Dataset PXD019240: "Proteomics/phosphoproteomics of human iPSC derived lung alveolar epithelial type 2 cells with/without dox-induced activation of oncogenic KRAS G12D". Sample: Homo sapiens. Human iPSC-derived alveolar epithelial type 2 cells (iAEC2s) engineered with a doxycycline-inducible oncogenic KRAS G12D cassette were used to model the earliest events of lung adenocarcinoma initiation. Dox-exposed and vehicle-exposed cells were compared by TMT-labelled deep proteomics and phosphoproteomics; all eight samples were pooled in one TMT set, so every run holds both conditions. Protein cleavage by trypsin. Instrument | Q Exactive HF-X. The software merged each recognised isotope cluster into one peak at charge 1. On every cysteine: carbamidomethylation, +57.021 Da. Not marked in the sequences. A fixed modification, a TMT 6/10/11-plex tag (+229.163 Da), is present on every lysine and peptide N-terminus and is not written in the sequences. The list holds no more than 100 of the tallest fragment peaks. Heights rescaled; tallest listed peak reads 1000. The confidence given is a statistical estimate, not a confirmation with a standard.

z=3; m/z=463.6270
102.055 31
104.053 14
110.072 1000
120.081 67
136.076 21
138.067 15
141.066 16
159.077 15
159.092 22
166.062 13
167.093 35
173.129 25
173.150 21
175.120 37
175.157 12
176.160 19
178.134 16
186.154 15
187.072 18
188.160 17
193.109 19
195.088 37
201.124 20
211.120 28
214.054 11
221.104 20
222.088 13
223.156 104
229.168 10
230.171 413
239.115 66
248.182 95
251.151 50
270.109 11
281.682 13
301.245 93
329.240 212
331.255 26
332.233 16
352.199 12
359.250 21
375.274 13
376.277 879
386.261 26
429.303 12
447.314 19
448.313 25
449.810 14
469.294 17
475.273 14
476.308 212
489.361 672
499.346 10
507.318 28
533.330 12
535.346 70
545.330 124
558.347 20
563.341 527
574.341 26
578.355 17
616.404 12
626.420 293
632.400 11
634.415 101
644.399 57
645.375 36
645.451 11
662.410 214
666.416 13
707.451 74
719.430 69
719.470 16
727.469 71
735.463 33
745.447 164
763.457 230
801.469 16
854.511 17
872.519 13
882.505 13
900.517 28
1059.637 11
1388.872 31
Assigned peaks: y1 +K 376.277 | y2 +I 489.361 | y3 +H 626.420 | y4 +T 727.469 | b1 +V 329.240 | b2 +F 476.308 | b3 +S 563.341 | b4 +V 662.410 | b5 +T 763.457 | b6 +H 900.517 | y1-NH3 359.250 | b3-H2O 545.330 | b4-H2O 644.399 | b5-H2O 745.447 | b6-H2O 882.505 | a1 301.245 | a2 448.313 | a3 535.346 | a4 634.415 | a5 735.463 | a6 872.519 | prec 1388.872 | int. VT-CO 173.129 | int. VT 201.124 | int. TH-CO 211.120 | int. TH-H2O 221.104 | int. HI-CO 223.156 | int. TH 239.115 | int. HI 251.151 | int. THI 352.199 | imm(H) 110.072 | imm(F) 120.081 | whole tag 230.171
Peptide: VFSVTHIK
How sure: 99%
Alternative assignments: n/a
PTMs: only the fixed ones | Chemical formula: C60[13C]8H111N13[15N]2O15 | Calculated mass: 1387.8593 Da | Matched intensity: 84% | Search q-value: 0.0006 | From protein: Synaptic vesicle glycoprotein 2A (SV2A, Q7L0J3) | Location: 391-398 | Measured neutral mass: 1387.859 Da | Order not shown by the fragments: none